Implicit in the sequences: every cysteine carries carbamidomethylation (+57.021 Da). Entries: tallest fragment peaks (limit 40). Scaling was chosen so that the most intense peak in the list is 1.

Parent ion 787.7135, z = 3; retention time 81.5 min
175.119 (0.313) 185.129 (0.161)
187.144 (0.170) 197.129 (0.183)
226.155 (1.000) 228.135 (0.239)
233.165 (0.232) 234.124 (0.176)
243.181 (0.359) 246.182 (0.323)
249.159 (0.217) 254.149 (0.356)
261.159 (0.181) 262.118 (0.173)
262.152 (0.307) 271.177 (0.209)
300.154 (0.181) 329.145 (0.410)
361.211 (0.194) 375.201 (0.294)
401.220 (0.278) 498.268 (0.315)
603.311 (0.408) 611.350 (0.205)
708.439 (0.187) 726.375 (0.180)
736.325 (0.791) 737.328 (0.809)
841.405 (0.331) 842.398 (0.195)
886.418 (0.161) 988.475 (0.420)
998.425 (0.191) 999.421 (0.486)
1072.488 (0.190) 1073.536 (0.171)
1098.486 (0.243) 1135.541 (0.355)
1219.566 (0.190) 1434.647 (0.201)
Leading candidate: K[+43.0058]VFLNFASEM[+15.9949]FFDDLHDVK
Probability: 55%
Alternative assignments: [+43.0058]-KVFLNFASEM[+15.9949]FFDDLHDVK [35%]
Source protein: Coactosin-like protein (DPMN_170267, A0A9D4DYX7); Protein positions: 104-122; Measured neutral mass: 2360.119 Da
Assigned peaks, assuming the first:
  243.18 a2
  246.18 y2
  254.15 b2-NH3
  271.18 b2
  361.21 y3
  375.20 int(FLN)
  401.22 b3-NH3
  498.27 y4
  611.35 y5
  726.38 y6
  841.41 y7
  988.48 y8
  1135.54 y9
  1434.65 y12-CH4SO

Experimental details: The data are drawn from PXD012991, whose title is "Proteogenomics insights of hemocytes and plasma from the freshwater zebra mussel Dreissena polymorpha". The sample was prepared from Dreissena polymorpha. Proteins run briefly into SDS-PAGE, excised as a single band, trypsin digested; peptides analysed by LC-MS/MS on a Q Exactive HF. Digestion: trypsin.